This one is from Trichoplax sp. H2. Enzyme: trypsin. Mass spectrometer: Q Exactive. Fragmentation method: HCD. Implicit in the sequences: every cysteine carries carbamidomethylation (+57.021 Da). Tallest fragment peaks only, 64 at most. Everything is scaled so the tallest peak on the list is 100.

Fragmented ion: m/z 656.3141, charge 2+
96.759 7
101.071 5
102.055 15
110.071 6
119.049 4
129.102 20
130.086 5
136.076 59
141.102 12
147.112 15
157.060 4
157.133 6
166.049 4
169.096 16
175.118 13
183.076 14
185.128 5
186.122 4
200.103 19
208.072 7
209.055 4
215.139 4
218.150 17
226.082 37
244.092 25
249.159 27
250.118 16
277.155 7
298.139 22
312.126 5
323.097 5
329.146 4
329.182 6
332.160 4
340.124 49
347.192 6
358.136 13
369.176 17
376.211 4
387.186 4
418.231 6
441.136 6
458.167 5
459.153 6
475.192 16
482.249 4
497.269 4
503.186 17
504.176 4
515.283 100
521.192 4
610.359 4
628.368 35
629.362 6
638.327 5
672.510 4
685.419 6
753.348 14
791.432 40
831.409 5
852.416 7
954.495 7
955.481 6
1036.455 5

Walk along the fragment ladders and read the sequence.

The precursor, m/z 656.3141 with charge state 2+, has neutral mass 1310.614 Da.

Reading from the C-terminal end, the y series starts at water plus a proton (19.018):
y1 147.112: +128.094 = K
y2 218.150: +71.038 = A
y3 347.192: +129.042 = E
y4 418.231: +71.039 = A
y5 515.283: +97.052 = P
y6 628.368: +113.085 = L/I
y7 791.432: +163.064 = Y
y8 954.495: +163.063 = Y
Delta mass, final y ion to intact peptide (MH+): 357.13 = residues left unassigned

b ladder, starting at 1.007 for a proton, read from the N-terminus:
b2 244.092: +243.085 = a gap that may be D + Q, or E + N, or G + W (this step gives no order)
b3 358.136: +114.044 = N
b4 521.192: +163.056 = Y

From these steps alone: [243.085 Da]NYYLPAEAK. Read L as L or I.

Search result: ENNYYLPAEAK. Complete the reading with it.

Gap 243.085 -> EN (243.086)
Whole peptide: calculated 1310.614 Da, measured 1310.614.

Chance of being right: 0.99
Peak annotations: 147.11 = y1 +K | 218.15 = y2 +A | 347.19 = y3 +E | 418.23 = y4 +A | 515.28 = y5 +P | 628.37 = y6 +L | 791.43 = y7 +Y | 954.50 = y8 +Y | 244.09 = b2 +EN | 358.14 = b3 +N | 521.19 = b4 +Y | 129.10 = y1-H2O | 130.09 = y1-NH3 | 329.18 = y3-H2O | 497.27 = y5-H2O | 610.36 = y6-H2O | 226.08 = b2-H2O | 340.12 = b3-H2O | 503.19 = b4-H2O | 504.18 = b4-NH3 | 102.06 = a1 | 141.10 = int. PA-CO | 169.10 = int. PA | 249.16 = int. YL-CO | 277.16 = int. YL | 298.14 = int. PAE | 369.18 = int. PAEA | 136.08 = immonium Y